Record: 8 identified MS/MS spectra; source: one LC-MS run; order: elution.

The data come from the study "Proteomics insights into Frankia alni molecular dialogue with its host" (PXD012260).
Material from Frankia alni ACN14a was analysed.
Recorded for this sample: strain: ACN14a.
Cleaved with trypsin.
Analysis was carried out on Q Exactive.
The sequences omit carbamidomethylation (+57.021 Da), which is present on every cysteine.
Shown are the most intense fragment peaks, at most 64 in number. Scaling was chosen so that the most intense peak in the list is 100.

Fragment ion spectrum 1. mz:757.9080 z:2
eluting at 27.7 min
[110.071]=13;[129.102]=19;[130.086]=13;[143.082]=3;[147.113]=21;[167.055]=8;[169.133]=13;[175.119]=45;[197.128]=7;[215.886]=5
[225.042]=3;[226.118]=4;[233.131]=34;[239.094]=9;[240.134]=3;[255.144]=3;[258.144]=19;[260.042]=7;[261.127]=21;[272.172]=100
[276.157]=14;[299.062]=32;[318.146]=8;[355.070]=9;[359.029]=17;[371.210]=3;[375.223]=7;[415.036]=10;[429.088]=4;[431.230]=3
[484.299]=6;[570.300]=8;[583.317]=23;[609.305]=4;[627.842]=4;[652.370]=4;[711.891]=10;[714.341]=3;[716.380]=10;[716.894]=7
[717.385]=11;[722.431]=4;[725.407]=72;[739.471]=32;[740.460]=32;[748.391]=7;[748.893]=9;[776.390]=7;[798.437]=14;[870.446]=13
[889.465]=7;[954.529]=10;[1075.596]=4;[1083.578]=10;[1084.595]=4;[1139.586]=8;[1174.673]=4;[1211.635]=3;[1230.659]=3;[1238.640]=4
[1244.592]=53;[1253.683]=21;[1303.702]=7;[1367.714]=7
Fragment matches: 147.113: y1 +K | 276.157: y2 +E | 375.223: y3 +V | 798.437: y7 | 954.529: y8 +R | 1083.578: y9 +E | 1253.683: y11 +GI | 261.127: b2 +M[+15.9949]L | 318.146: b3 +G | 431.230: b4 +I | 716.380: b6 +ER | 1139.586: b10 | 570.300: b10++ | 1238.640: b11 +V | 1367.714: b12 +E | 129.102: y1-H2O | 130.086: y1-NH3 | 258.144: y2-H2O | 197.128: b2-CH4SO | 1303.702: b12-CH4SO | 233.131: a2 | 725.407: parent-CH4SO++ | 748.391: parent-H2O++ | 748.893: parent-NH3++ | 717.385: b6 M+1
First choice: M[+15.9949]LGIERPPTQVEK picked at isotope +1 (99%)
Mods: oxidation on M1; Matched intensity: 41%; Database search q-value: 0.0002; Protein's organism: Frankia alni; Observed mass: 1513.801 Da (M+1 peak)

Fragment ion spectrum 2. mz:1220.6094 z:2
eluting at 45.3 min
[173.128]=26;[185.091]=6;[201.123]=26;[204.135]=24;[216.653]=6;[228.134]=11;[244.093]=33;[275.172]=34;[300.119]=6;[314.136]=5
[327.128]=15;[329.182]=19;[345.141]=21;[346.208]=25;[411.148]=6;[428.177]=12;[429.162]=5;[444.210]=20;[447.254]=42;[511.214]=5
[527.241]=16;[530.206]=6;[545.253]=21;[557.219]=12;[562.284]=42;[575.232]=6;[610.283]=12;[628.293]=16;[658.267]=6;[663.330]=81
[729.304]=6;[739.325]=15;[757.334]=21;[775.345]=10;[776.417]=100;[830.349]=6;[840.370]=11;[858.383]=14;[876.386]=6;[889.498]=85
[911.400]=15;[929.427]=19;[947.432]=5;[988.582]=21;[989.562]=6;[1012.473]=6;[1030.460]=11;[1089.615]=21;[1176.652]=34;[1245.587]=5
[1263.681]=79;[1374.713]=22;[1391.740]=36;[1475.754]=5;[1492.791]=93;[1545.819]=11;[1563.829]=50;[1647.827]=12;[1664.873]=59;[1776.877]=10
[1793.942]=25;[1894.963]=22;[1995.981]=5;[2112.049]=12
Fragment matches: 204.135: y2 +GK | 275.172: y3 +A | 346.208: y4 +A | 447.254: y5 +T | 562.284: y6 +D | 663.330: y7 +T | 776.417: y8 +L | 889.498: y9 +I | 988.582: y10 +V | 1089.615: y11 +T | 1176.652: y12 +S | 1263.681: y13 +S | 1391.740: y14 +Q | 1492.791: y15 +T | 1563.829: y16 +A | 1664.873: y17 +T | 1793.942: y18 +E | 1894.963: y19 +T | 1995.981: y20 +T | 201.123: b2 +TV | 329.182: b3 +Q | 444.210: b4 +D | 545.253: b5 +T | 775.345: b7 +TE | 876.386: b8 +T | 947.432: b9 +A | 1776.877: b17 | 1374.713: y14-NH3 | 1475.754: y15-NH3 | 1545.819: y16-H2O | 1647.827: y17-NH3 | 527.241: b5-H2O | 628.293: b6-H2O | 757.334: b7-H2O | 858.383: b8-H2O | 929.427: b9-H2O | 1030.460: b10-H2O | 173.128: a2 | 228.134: int(VQ) | 244.093: int(QD) | 327.128: int(QDT-H2O) | 345.141: int(QDT)
First choice: TVQDTTETATQSSTVILTDTAAGK picked at isotope +1 (99%)
Mods: none; Matched intensity: 88%; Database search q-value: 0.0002; Protein's organism: Frankia alni; Observed mass: 2439.204 Da (M+1 peak)

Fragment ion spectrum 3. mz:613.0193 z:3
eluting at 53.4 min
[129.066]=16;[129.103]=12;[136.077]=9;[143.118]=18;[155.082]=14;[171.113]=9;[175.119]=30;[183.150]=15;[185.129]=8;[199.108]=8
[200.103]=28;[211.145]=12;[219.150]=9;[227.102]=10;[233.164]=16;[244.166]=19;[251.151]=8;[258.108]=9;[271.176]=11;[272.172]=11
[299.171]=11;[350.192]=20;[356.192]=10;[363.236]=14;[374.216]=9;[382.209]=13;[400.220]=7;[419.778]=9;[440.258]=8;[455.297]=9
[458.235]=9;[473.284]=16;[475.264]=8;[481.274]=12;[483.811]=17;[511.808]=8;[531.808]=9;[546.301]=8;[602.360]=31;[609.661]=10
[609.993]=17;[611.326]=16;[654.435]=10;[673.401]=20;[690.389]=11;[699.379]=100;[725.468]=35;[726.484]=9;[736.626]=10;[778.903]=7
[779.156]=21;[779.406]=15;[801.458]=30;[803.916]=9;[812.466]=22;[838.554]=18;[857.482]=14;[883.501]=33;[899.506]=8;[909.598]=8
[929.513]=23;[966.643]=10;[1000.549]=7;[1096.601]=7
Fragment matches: 175.119: y1 +R | 374.216: y4 +AGA | 473.284: y5 +V | 699.379: y7 +PE | 350.192: y7++ | 812.466: y8 +L | 883.501: y9 +A | 1096.601: y11 +NV | 129.066: b2 +GA | 200.103: b3 +A | 299.171: b4 +V | 400.220: b5 +T | 611.326: y13-NH3++ | 382.209: b5-H2O | 481.274: b6-H2O | 271.176: a4 | 356.192: int(VAAN)
First choice: GAAVTVVAANVALPEVAGAR picked at isotope +1 (99%)
Mods: none; Matched intensity: 37%; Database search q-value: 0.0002; Protein's organism: Frankia alni; Observed mass: 1836.036 Da (M+1 peak)

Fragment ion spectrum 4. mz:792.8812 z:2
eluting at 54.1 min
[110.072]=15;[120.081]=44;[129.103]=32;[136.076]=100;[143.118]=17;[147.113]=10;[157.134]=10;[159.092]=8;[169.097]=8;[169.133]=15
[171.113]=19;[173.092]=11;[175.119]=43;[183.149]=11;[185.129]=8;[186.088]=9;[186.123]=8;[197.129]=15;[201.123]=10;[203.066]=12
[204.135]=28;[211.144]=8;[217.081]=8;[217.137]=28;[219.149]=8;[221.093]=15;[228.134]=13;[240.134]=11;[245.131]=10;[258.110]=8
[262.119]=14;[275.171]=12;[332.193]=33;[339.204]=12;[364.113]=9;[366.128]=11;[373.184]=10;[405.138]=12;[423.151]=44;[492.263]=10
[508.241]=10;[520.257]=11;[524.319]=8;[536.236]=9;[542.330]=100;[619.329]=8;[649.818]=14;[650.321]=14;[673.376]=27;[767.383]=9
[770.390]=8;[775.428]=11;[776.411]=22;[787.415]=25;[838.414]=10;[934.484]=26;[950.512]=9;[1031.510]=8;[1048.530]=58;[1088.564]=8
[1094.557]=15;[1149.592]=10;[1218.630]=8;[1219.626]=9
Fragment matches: 147.113: y1 +K | 204.135: y2 +G | 275.171: y3 +A | 332.193: y4 +G | 542.330: y6 +PL | 673.376: y7 +M | 787.415: y8 +N | 934.484: y9 +F | 1048.530: y10 +N | 1218.630: y12 +GI | 203.066: b2 +SD | 366.128: b3 +Y | 423.151: b4 +G | 536.236: b5 +I | 129.103: y1-H2O | 186.123: y2-H2O | 770.390: y8-NH3 | 1031.510: y10-NH3 | 405.138: b4-H2O | 508.241: a5 | 143.118: int(GI-CO) | 171.113: int(GI) | 183.149: int(PL-CO) | 186.088: int(GAG) | 211.144: int(PL) | 221.093: int(YG) | 228.134: int(IN) | 262.119: int(NF) | 339.204: int(PLGA) | 120.081: Imm-F | 136.076: Imm-Y | 1219.626: y12 M+1
First choice: SDYGINFNMPLGAGK picked at isotope +1 (99%)
Mods: none; Matched intensity: 66%; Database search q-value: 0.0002; Protein's organism: Frankia alni; Observed mass: 1583.748 Da (M+1 peak)

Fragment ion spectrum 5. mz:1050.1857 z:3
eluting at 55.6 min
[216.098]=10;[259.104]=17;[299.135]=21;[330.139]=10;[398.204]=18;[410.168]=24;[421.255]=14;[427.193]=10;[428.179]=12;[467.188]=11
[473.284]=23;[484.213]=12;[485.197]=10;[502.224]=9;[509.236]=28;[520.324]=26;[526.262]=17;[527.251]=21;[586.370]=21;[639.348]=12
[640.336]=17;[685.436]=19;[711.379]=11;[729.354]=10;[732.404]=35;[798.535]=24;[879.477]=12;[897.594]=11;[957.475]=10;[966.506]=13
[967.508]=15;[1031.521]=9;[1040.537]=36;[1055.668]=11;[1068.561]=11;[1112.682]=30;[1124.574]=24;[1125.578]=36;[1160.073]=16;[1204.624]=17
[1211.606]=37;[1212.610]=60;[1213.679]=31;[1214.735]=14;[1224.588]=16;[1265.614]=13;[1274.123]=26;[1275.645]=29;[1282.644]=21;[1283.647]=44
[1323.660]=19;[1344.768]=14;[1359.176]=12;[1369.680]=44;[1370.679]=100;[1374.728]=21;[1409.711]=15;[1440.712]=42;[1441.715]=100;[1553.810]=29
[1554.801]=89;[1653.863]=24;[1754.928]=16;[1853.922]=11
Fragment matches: 473.284: y5 | 586.370: y6 +L | 685.436: y7 +V | 897.594: y9 +VL | 1055.668: y11 +GT | 1112.682: y12 +G | 1344.768: y14 +MT | 1853.922: y18 | 1160.073: y23++ | 1224.588: y24++ +E | 1274.123: y25++ +V | 1323.660: y26++ +V | 1359.176: y27++ +A | 1409.711: y28++ +T | 259.104: b3 +NSG | 330.139: b4 +A | 502.224: b6 +TA | 1265.614: y25-NH3++ | 484.213: b6-H2O | 485.197: b6-NH3 | 216.098: int(SGA)
First choice: NSGATAVVEGVGDHGCEYMTGGTVLVLGAIGR picked at isotope +1 (99%)
Mods: only the fixed ones; Matched intensity: 21%; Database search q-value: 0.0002; Protein's organism: Frankia alni; Observed mass: 3147.535 Da (M+1 peak)

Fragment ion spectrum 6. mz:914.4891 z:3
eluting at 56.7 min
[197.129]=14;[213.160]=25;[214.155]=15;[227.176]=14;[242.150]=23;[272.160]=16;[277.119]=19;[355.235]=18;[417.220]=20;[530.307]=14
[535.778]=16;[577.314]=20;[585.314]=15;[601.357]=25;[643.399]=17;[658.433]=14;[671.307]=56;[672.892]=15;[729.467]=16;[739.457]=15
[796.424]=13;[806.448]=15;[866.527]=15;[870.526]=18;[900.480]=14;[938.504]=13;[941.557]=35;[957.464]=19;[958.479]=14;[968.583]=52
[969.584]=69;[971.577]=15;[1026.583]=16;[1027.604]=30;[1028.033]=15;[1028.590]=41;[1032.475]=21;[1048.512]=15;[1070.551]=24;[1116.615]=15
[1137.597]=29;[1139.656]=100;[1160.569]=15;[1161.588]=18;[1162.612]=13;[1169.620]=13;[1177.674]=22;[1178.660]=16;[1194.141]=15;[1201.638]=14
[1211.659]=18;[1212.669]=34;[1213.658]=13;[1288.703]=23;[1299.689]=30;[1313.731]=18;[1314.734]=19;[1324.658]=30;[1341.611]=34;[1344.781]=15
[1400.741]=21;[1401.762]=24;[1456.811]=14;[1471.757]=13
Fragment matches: 417.220: y5 | 530.307: y6 +L | 643.399: y7 +L | 971.577: y10 +NTI | 1139.656: y12 +PA | 1299.689: y13 +C | 1400.741: y14 +T | 1471.757: y15 +A | 957.464: b11 | 1070.551: b12 +L | 1169.620: b13 +V | 739.457: y8-NH3 | 272.160: int(VAT)
First choice: ASGPTAASTVNLVVATCPANTILLGGGAR picked at isotope +2 (90%)
Mods: only the fixed ones; Matched intensity: 22%; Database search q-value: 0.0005; Protein's organism: Frankia alni; Observed mass: 2740.445 Da (M+2 peak)

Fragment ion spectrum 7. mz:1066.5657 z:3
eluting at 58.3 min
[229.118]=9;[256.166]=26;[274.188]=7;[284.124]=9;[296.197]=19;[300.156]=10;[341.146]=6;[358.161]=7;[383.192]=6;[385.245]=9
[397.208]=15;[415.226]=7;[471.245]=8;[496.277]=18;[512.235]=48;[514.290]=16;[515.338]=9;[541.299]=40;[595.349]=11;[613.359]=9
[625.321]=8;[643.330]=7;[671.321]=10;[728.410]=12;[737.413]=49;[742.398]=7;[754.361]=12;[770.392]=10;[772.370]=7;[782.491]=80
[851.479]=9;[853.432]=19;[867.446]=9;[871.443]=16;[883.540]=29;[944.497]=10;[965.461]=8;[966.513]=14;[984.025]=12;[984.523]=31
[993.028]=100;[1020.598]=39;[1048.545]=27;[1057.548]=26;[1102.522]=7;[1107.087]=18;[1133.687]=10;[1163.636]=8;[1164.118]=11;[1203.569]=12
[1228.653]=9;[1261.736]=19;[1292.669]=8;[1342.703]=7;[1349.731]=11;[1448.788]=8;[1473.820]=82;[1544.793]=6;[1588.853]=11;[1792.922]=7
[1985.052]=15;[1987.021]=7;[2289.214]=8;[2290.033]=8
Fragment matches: 515.338: y4 | 782.491: y7 +PGI | 883.540: y8 +T | 1020.598: y9 +H | 1133.687: y10 +I | 1261.736: y11 +Q | 1473.820: y13 +PD | 737.413: y13++ | 1588.853: y14 +D | 851.479: y15++ +L | 944.497: y17++ +GE | 1985.052: y18 +P | 993.028: y18++ | 1057.548: y19++ +E | 1107.087: y20++ +V | 1163.636: y21++ +L | 1292.669: y23++ +EE | 385.245: b4 | 514.290: b5 +E | 613.359: b6 +V | 742.398: b7 +E | 871.443: b8 +E | 984.523: b9 +L | 728.410: y13-H2O++ | 984.025: y18-H2O++ | 1048.545: y19-H2O++ | 296.197: b3-H2O | 496.277: b5-H2O | 595.349: b6-H2O | 853.432: b8-H2O | 966.513: b9-H2O | 229.118: int(EV) | 284.124: int(EPG) | 300.156: int(AEV) | 341.146: int(PDQ) | 358.161: int(EVE) | 383.192: int(VEPG) | 397.208: int(PGEL) | 471.245: int(VEEL) | 512.235: int(PGELD)
First choice: VTIAEVEELVEPGELDPDQIHTPGILVQR picked at isotope +1 (99%)
Mods: none; Matched intensity: 77%; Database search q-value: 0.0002; Protein's organism: Frankia alni; Observed mass: 3196.675 Da (M+1 peak)

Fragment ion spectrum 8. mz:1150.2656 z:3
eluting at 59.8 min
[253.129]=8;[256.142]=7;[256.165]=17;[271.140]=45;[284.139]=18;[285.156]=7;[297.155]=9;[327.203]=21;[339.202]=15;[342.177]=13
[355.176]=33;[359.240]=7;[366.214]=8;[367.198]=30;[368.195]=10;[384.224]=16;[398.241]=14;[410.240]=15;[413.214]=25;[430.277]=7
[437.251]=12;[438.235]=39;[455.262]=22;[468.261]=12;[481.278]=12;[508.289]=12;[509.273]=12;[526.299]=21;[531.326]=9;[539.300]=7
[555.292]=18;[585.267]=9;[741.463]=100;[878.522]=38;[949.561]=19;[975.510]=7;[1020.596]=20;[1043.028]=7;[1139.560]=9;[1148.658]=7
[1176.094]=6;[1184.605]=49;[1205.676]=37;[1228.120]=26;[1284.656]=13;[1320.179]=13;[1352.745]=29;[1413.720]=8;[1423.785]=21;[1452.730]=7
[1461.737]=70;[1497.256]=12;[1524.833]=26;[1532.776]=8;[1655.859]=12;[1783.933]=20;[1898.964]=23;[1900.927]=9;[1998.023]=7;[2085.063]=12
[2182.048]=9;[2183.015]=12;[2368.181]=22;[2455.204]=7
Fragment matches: 359.240: y3 +ALR | 430.277: y4 +A | 531.326: y5 +T | 741.463: y7 +PL | 878.522: y8 +H | 949.561: y9 +A | 1020.596: y10 +A | 1148.658: y11 +Q | 1205.676: y12 +G | 1352.745: y13 +F | 1423.785: y14 +A | 1524.833: y15 +T | 1655.859: y16 +M | 1783.933: y17 +Q | 1898.964: y18 +D | 1998.023: y19 +V | 2085.063: y20 +S | 1043.028: y20++ | 2368.181: y22 +PW | 1184.605: y22++ | 2455.204: y23 +S | 1228.120: y23++ | 1284.656: y24++ +L | 1320.179: y25++ +A | 1461.737: y27++ +PW | 1497.256: y28++ +A | 1532.776: y29++ +A | 271.140: b3 +QAA | 384.224: b4 +L | 455.262: b5 +A | 526.299: b6 +A | 1176.094: y22-NH3++ | 1452.730: y27-H2O++ | 253.129: b3-H2O | 366.214: b4-H2O | 367.198: b4-NH3 | 437.251: b5-H2O | 438.235: b5-NH3 | 508.289: b6-H2O | 509.273: b6-NH3 | 256.142: int(PW-CO) | 256.165: int(AAL) | 284.139: int(PW) | 327.203: int(AALA) | 355.176: int(APW) | 468.261: int(PWAL) | 555.292: int(PWALS) | 585.267: int(PWSVD)
First choice: QAALAAPWALSPWSVDQMTAFGQAAHPLTAALR picked at isotope +1 (99%)
Mods: none; Matched intensity: 85%; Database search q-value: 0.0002; Protein's organism: Frankia alni; Observed mass: 3447.775 Da (M+1 peak)